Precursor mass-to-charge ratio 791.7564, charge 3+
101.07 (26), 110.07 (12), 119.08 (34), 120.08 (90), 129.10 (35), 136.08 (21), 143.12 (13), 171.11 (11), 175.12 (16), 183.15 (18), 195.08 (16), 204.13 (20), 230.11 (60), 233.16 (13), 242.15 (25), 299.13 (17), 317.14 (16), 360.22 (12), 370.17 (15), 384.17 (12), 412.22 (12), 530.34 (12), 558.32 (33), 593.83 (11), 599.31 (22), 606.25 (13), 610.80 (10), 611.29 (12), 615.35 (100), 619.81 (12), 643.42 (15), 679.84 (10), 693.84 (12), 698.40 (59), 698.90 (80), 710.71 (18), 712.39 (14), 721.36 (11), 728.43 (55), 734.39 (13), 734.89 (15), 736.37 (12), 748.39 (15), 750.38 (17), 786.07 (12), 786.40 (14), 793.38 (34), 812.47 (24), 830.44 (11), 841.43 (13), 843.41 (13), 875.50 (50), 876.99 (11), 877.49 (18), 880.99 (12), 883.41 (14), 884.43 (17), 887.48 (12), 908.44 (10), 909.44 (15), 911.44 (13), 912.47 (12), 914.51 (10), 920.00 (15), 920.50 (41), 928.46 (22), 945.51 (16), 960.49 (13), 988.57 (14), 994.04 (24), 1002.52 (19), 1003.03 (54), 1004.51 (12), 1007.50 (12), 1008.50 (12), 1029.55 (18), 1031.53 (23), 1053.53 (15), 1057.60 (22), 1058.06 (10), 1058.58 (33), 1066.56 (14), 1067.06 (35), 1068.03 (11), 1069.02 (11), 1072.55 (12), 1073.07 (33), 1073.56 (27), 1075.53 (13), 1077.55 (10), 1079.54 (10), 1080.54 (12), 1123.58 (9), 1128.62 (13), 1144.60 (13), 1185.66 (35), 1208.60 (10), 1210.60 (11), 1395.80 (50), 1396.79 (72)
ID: TQSAFSEGGLPIGAGLEDLGKGLR (0.90)
Modifications: none
Calculated monoisotopic mass: 2372.2336 Da
Precursor error: +5.8 ppm
Matched intensity: 27%
Cleavages seen: 11 of 23
Protein: NIF system FeS cluster assembly NifU N-terminal domain-containing protein (Amuc_1902, B2UNK0)
Protein positions: 125-148
Measured neutral mass: 2372.247 Da
Residues the ladder does not order: T1-Q2, A4-F5, S6-L10, P11-I12, G15-L16, E17-D18, G20-L23
Interpreted peaks: imm Q 101.07 | imm F 120.08 | y1 175.12 | b2 230.11 | b3-H2O 299.13 | b3 317.14 | b4-H2O 370.17 | y5 530.34 | y6 643.42 | y14²⁺ 698.40 | y14²⁺ iso1 698.90 | prec-NH3³⁺ 786.07 | y8 887.48 | y19²⁺ 920.00 | y10 1057.60 | y22²⁺ 1072.55 | y11 1128.62 | y12 1185.66 | y14 1395.80
Apparently also in the isolation window: AGLQDENRPIGSFLFLGPTGVGK, charge 3, m/z 791.76; its peaks: y2 204.13 | b3 242.15 | y4 360.22 | y6 558.32 | y7 615.35 | y8 728.43 | y9 875.50

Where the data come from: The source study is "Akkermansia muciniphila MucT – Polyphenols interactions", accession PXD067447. This one is from Akkermansia muciniphila ATCC BAA-835. Sample conditions: strain: MucT (ATCC BAA-835); material: cells; medium: basal medium; treatment: vehicle control; time: 12 h. Peptides were generated by digestion with trypsin. Note that the data were acquired on Orbitrap Exploris 480 with HCD fragmentation.